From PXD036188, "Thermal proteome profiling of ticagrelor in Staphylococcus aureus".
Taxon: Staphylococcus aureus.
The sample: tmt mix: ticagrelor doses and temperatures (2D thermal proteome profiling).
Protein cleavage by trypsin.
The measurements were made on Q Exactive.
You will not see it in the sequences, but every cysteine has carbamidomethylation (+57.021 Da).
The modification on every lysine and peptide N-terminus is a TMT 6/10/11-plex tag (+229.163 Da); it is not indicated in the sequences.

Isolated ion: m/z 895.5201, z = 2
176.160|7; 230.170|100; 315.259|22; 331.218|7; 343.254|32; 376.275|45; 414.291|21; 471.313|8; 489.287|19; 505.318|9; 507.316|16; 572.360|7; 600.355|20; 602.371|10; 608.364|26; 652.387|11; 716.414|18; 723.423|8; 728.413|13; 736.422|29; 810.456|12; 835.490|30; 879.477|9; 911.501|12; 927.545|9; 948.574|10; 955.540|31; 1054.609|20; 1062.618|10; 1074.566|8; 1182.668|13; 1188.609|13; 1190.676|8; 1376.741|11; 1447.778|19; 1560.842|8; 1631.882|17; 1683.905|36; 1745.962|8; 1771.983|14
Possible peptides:
1. IAGEQNIVQTMK: very high, 99%
Formula: C72[13C]8H138N18[15N]2O23S | Monoisotopic mass: 1789.0173 Da | Precursor error: +4.6 ppm | Bond coverage: 11 of 11 | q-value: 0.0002 | Source protein: Phosphate acyltransferase (plsX, P65738) | Residues: 309-320 | Observed mass: 1789.026 Da | Stretches of unproven order: none
Annotation: 230.17 -> intact tag; 376.28 -> y1; 343.25 -> b1; 955.54 -> b7; 835.49 -> y5; 736.42 -> y4; 608.36 -> y3; 315.26 -> a1; 414.29 -> b2; 600.36 -> b4; 1054.61 -> b8; 1447.78 -> y11; 507.32 -> y2; 728.41 -> b5; 1182.67 -> b9; 1376.74 -> y10; 1062.62 -> y7; 948.57 -> y6; 927.55 -> a7; 471.31 -> b3; 1190.68 -> y8; 572.36 -> a4